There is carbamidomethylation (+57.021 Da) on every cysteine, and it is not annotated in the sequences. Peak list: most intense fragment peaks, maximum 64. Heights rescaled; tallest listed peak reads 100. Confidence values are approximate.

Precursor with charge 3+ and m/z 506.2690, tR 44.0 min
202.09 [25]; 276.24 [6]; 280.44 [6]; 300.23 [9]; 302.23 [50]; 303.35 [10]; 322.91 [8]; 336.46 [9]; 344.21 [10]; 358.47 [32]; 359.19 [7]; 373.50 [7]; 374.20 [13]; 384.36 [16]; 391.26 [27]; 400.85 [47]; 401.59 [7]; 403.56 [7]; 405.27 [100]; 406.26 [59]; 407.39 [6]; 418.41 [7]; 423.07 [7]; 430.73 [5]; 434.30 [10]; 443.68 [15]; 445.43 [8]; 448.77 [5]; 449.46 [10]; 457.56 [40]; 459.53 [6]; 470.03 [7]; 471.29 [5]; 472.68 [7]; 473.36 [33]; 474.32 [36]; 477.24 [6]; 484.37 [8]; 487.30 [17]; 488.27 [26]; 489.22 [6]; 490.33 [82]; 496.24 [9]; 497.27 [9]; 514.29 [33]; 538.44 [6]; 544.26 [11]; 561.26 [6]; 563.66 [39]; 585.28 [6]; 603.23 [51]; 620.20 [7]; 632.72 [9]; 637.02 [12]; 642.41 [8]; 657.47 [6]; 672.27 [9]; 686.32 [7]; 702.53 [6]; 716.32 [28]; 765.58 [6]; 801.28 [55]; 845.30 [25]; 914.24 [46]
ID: MIADIQEILVDEK
ID confidence: 0.99
Mods: none
Monoisotopic mass: 1515.7854 Da
Share of listed intensity explained: 49%
Bonds covered: 8 of 12
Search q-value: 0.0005
From protein: Hypoxanthine phosphoribosyltransferase (hpt, A0ABY6HFS5)
Species: Acetobacterium wieringae
Residues whose order the peaks leave open: M1-I2, A3-I5, E12-K13
Peak labels:
| m/z | ion |
|---|---|
| 276.24 | y2 |
| 302.23 | y5 2+ |
| 336.46 | b6 2+ |
| 358.47 | y6 2+ |
| 391.26 | y3 |
| 423.07 | y7 2+ |
| 448.77 | b8-H2O 2+ |
| 457.56 | b8 2+ |
| 487.30 | y8 2+ |
| 490.33 | y4 |
| 514.29 | b9 2+ |
| 544.26 | b5 |
| 563.66 | b10 2+ |
| 585.28 | y5-H2O |
| 603.23 | y5 |
| 637.02 | y11 2+ |
| 672.27 | b6 |
| 716.32 | y6 |
| 801.28 | b7 |
| 845.30 | y7 |
| 914.24 | b8 |

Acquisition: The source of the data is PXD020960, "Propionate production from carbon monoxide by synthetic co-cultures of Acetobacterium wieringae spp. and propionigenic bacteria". The study's record names Acetobacterium wieringae and Anaerotignum neopropionicum DSM 3847. The sample: strain: Acetobacterium wieringae strain JM + Anaerotignum neopropionicum DSM 3847; material: cell pellet; treatment: carbon monoxide with 20 mM acetate; medium: basal medium with 1 mM formate, 0.1 g/L yeast extract, 20 mM acetate, CO/N2/CO2 (50:30:20) headspace; time: day 15; extract: SDS lysate, in-gel trypsin digest; fraction: gel slice 3. The proteins were cleaved with trypsin. Fragmentation: CID; instrument: LTQ Orbitrap. Expect fragment mass errors of up to 0.5 m/z.